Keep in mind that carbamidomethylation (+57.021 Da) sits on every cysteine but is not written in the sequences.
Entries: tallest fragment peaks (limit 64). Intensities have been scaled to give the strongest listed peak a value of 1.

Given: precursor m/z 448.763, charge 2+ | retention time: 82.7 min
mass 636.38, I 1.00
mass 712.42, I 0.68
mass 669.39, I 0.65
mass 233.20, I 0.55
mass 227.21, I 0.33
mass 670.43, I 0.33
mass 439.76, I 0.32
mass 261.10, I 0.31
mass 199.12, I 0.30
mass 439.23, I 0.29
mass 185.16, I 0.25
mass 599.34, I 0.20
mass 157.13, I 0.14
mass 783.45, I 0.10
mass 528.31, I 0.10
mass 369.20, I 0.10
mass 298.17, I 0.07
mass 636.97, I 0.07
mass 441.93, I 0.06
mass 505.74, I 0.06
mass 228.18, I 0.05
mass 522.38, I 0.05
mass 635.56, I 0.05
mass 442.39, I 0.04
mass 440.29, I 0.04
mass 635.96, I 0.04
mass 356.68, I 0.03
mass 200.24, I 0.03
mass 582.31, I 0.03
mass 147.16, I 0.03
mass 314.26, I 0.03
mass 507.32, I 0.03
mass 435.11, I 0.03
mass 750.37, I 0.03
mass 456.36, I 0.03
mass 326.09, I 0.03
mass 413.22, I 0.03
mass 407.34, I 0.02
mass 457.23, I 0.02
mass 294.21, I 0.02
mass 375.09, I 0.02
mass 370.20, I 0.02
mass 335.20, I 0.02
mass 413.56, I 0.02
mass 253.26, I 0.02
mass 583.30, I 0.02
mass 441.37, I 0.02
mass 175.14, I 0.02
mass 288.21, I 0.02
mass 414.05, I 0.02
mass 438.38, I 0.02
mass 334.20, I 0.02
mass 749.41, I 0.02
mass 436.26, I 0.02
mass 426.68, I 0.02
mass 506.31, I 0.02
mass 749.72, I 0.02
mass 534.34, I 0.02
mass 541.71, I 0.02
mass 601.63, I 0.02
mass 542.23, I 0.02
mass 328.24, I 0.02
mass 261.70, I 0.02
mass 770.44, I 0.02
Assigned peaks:
147.16 → y1
157.13 → a2
185.16 → b2
298.17 → b3
356.68 → y6(2+)
369.20 → b4
370.20 → b4 isotope
413.22 → y7(2+)
439.23 → y3-H2O
439.76 → prec-H2O(2+)
457.23 → y3
528.31 → y4
582.31 → y5-NH3
599.34 → y5
712.42 → y6
750.37 → b7
Suggested sequence: ALLAAFYK
Reliability: near certain
PTMs: none | Elemental formula: C45H69N9O10 | Theoretical neutral mass: 895.5167 Da | Explained intensity: 33% | Cleavages seen: 6 of 7 | Source protein: cGMP-dependent protein kinase (AB1Y20_004372, A0AB34IWC7) | Location: 455-462 | Precursor neutral mass: 895.511 Da | Order taken from the database: F6-Y7

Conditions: The sample was sourced from Prymnesium parvum. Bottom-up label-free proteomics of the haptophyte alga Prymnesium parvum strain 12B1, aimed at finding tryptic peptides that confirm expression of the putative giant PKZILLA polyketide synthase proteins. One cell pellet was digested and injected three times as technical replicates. Conditions of this sample: strain: 12B1; material: lyophilized cell pellet; extract: tryptic peptides (urea/SDS lysate). Proteins were subjected to digestion with trypsin. Instrument: Orbitrap Fusion; fragmentation: CID. Fragments were measured at unit resolution, so match them within 0.5 m/z.